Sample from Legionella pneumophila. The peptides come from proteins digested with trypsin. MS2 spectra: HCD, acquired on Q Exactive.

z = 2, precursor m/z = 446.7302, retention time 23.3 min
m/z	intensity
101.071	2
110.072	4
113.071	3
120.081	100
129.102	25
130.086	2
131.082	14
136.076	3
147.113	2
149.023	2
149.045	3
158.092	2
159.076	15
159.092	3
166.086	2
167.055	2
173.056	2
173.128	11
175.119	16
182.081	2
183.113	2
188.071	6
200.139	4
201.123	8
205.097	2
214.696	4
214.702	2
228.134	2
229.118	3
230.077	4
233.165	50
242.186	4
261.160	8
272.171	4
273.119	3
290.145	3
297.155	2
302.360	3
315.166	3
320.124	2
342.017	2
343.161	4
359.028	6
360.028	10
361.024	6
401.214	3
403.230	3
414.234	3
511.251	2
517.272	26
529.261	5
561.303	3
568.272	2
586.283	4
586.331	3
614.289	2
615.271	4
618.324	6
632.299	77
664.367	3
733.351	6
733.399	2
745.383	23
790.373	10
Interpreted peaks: y1 +R at 175.119; y2 +D at 290.145; y3 +L at 403.230; y4 +N at 517.272; y5 +D at 632.299; y6 +L at 745.383; b2 +FL at 261.160; y1-NH3 at 158.092; y2-NH3 at 273.119; y5-H2O at 614.289; y5-NH3 at 615.271; b5-NH3 at 586.283; a2 at 233.165; int(NL-CO) at 200.139; int(LD-CO) at 201.123; int(NL) at 228.134; int(LD) at 229.118; int(DN) at 230.077; int(LDN) at 343.161; immonium F at 120.081
Likeliest peptide: FLDNLDR, firm, 99%
Mods: none
Chemical formula: C39H61N11O13
Calculated mass: 891.4450 Da
Precursor error: +0.9 ppm
Backbone bonds with an ion: 6 of 6
Precursor neutral mass: 891.446 Da
Cleavage: one end was not made by the enzyme